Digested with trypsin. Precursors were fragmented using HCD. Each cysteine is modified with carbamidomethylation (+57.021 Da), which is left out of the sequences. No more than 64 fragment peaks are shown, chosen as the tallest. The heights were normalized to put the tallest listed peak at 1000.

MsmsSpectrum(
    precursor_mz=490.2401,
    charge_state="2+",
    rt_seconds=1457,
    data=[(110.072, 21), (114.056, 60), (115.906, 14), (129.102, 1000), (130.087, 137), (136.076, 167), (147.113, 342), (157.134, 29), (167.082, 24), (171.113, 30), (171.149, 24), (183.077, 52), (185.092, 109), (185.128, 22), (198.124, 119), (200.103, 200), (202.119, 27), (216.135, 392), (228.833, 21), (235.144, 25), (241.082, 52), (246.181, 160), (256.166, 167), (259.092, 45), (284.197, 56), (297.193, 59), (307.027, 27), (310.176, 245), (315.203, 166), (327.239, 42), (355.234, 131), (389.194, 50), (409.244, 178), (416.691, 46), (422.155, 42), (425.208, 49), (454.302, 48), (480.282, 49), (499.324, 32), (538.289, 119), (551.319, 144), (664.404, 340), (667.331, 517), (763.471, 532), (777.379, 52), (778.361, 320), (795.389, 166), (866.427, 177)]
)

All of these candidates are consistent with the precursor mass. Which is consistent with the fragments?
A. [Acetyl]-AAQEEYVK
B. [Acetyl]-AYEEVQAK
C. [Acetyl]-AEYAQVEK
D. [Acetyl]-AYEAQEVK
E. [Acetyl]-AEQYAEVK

Choose A, [Acetyl]-AAQEEYVK. Tally of matched b and y ions: 9 for A, 3 for B, 3 for C, 4 for D and 4 for E.

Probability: 99%
Annotation: [(114.056, "b_1"), (129.102, "y_1-H2O"), (130.087, "y_1-NH3"), (136.076, "imm Y"), (147.113, "y_1"), (167.082, "b_2-H2O"), (185.092, "b_2"), (246.181, "y_2"), (389.194, "y_6-H2O^2+"), (409.244, "y_3"), (422.155, "internal EEY"), (425.208, "y_7-NH3^2+"), (538.289, "y_4"), (667.331, "y_5"), (777.379, "y_6-H2O"), (778.361, "y_6-NH3"), (795.389, "y_6"), (866.427, "y_7")]